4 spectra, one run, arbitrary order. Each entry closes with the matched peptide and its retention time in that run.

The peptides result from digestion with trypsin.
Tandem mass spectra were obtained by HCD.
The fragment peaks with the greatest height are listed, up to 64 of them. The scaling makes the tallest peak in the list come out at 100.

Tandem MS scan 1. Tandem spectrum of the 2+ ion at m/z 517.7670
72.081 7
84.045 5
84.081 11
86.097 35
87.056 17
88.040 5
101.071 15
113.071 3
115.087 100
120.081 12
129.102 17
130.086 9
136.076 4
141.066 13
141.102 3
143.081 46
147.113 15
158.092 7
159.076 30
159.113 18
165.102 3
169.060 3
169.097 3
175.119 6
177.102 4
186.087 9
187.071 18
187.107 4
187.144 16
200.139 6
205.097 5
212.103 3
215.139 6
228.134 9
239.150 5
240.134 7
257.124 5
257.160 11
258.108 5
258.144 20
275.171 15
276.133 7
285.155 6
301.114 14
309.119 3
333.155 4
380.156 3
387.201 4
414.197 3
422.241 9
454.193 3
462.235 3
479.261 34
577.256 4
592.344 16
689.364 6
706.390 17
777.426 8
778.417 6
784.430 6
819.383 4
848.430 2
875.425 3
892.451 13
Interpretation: AAN[Deamidated]ANLGFQK [0.98]
Interpreted peaks:
* 115.09 = a2
* 143.08 = b2
* 86.10 = imm(L/I)
* 479.26 = y4
* 159.08 = int(AN[Deamidated]-CO)
* 258.14 = y2-NH3
* 187.07 = int(AN[Deamidated])
* 706.39 = y6
* 129.10 = y1-H2O
* 87.06 = imm(N)
* 592.34 = y5
* 147.11 = y1
* 275.17 = y2
* 101.07 = imm(Q)
* 301.11 = int(N[Deamidated]AN)
* 892.45 = y8
* 120.08 = imm(F)
* 257.16 = y2-H2O
* 84.08 = imm(K-NH3)
* 186.09 = int(AN)
* 422.24 = y3
* 130.09 = y1-NH3
* 228.13 = int(NL)
* 777.43 = y7
* 158.09 = int(AN-CO)
* 276.13 = int(FQ)
* 200.14 = int(NL-CO)
* 285.16 = int(NLG)
* 689.36 = y6-NH3
* 84.05 = imm(Q-NH3)
* 205.10 = int(GF)
* 258.11 = b3
* 177.10 = int(GF-CO)
* 333.16 = int(GFQ)
* 462.24 = y4-NH3
* 414.20 = int(N[Deamidated]ANL)
* 875.43 = y8-NH3
tR = 16.0 min

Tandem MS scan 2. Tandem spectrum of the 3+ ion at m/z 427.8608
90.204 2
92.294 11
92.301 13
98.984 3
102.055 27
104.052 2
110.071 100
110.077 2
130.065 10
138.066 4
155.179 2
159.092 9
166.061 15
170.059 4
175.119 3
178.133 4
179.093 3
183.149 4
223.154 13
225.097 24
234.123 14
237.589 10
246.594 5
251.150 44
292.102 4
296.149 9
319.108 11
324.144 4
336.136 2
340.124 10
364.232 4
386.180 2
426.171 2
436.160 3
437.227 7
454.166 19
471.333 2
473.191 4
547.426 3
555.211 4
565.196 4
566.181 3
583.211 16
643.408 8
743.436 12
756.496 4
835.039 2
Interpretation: HSDNELLHWM [0.99]
Interpreted peaks:
* 110.07 = imm(H)
* 251.15 = int(LH)
* 102.06 = imm(E)
* 225.10 = b2
* 454.17 = b4
* 583.21 = b5
* 223.15 = int(LH-CO)
* 340.12 = b3
* 159.09 = imm(W)
* 296.15 = int(HW-CO)
* 437.23 = int(LHW)
* 364.23 = int(LLH)
* 473.19 = y3
* 324.14 = int(HW)
* 565.20 = b5-H2O
* 555.21 = a5
* 566.18 = b5-NH3
* 436.16 = b4-H2O
* 426.17 = a4
* 336.14 = y2
* 104.05 = imm(M)
tR = 25.4 min

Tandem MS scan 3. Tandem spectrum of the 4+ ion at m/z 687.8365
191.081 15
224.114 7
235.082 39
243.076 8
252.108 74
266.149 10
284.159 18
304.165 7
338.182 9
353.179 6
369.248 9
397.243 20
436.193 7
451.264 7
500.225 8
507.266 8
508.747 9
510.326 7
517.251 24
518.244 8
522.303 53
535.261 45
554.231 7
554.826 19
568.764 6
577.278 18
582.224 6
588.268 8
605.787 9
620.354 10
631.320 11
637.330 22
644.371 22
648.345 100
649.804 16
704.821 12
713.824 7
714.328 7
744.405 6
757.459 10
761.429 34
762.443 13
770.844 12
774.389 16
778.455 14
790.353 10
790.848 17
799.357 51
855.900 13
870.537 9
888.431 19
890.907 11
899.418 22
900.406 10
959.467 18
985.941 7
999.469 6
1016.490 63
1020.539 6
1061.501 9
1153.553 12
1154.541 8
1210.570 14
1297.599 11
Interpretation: NHPSVIIW[Trp->Kynurenin]SLGNESGHGANHDALYR [0.90]
Interpreted peaks:
* 648.35 = b6
* 252.11 = b2
* 1016.49 = y9
* 522.30 = y4
* 799.36 = y15^2
* 535.26 = b5
* 235.08 = b2-NH3
* 761.43 = b7
* 517.25 = b5-H2O
* 637.33 = y5
* 899.42 = y17^2
* 397.24 = int(PSVI)
* 888.43 = y7
* 577.28 = y10^2
* 959.47 = y8
* 284.16 = int(PSV)
* 790.85 = y15-NH3^2
* 774.39 = y6
* 1210.57 = y11
* 855.90 = y16^2
* 704.82 = y13-H2O^2
* 1153.55 = y10
* 770.84 = y14^2
* 890.91 = y17-NH3^2
* 1297.60 = y12
* 631.32 = b6-NH3
* 790.35 = y15-H2O^2
* 266.15 = int(PSV-H2O)
* 620.35 = a6
* 605.79 = y11^2
* 338.18 = y2
* 508.75 = y9^2
* 507.27 = a5
* 451.26 = y3
* 985.94 = y18-NH3^2
* 510.33 = int(PSVII)
* 714.33 = y13^2 M+1
* 304.17 = int(IW[Trp->Kynurenin])
* 224.11 = a2
* 713.82 = y13^2
* 436.19 = b4
* 999.47 = y9-NH3
* 744.41 = b7-NH3
* 568.76 = y10-NH3^2
tR = 22.0 min

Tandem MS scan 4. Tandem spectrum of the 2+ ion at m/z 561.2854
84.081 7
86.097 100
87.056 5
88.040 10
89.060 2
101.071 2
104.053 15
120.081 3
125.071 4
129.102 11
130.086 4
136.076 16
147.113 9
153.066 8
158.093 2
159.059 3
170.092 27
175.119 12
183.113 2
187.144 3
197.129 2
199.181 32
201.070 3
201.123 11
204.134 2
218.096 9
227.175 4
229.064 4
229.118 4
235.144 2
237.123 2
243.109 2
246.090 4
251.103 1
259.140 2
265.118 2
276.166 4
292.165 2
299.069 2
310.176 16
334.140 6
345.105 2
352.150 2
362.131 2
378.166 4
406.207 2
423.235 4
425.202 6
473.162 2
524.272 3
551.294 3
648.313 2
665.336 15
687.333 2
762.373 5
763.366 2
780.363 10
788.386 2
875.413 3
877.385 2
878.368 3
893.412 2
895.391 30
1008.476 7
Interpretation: LLDDNQFTR [0.99]
Interpreted peaks:
* 86.10 = imm(L/I)
* 199.18 = a2
* 895.39 = y7
* 665.34 = y5
* 175.12 = y1
* 201.12 = int(LD-CO)
* 780.36 = y6
* 88.04 = imm(D)
* 1008.48 = y8
* 87.06 = imm(N)
* 423.24 = y3
* 276.17 = y2
* 227.18 = b2
* 229.12 = int(LD)
* 120.08 = imm(F)
* 551.29 = y4
* 878.37 = y7-NH3
* 648.31 = y5-NH3
* 158.09 = y1-NH3
* 243.11 = int(NQ)
* 877.39 = y7-H2O
* 473.16 = int(DDNQ)
* 259.14 = y2-NH3
* 101.07 = imm(Q)
* 406.21 = y3-NH3
* 345.11 = int(DDN)
tR = 18.8 min